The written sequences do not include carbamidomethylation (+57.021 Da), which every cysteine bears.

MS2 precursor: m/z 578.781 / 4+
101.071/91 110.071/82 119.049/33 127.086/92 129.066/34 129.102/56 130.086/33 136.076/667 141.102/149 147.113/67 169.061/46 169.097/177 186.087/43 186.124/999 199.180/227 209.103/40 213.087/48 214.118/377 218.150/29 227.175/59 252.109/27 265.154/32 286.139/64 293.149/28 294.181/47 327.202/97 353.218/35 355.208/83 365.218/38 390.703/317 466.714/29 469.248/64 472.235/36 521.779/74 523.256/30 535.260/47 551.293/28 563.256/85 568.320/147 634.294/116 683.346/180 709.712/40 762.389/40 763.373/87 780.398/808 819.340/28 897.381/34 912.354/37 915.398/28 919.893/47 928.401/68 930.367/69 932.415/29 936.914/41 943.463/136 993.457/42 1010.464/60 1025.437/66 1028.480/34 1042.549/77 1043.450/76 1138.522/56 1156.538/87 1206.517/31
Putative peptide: NVIIW[+31.9898]GNHSSTQYPDVNHAK
Match confidence: 80%
What each peak is: 101.071 -> Imm-Q, 110.071 -> Imm-H, 129.102 -> y1-H2O, 130.086 -> y1-NH3, 136.076 -> Imm-Y, 147.113 -> y1, 186.124 -> a2, 199.180 -> internal-II-CO, 209.103 -> internal-HA, 213.087 -> internal-PD, 214.118 -> b2, 218.150 -> y2, 227.175 -> internal-II, 252.109 -> internal-NH, 327.202 -> b3, 355.208 -> y3, 390.703 -> y7²⁺, 469.248 -> y4, 472.235 -> y8²⁺, 551.293 -> y5-NH3, 563.256 -> internal-PDVNH, 568.320 -> y5, 634.294 -> internal-PDVNHA, 683.346 -> y6, 762.389 -> y7-H2O, 763.373 -> y7-NH3, 780.398 -> y7, 928.401 -> y16-NH3²⁺, 936.914 -> y16²⁺, 943.463 -> y8, 993.457 -> y17²⁺

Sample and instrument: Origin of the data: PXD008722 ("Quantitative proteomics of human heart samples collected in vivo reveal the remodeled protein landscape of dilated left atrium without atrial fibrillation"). Taxonomy: Homo sapiens. Conditions of this sample: material: right atrium biopsy; clinical group: mitral valve regurgitation; fraction: 1. The digest was prepared with trypsin. Instrument: Q Exactive; fragmentation: HCD.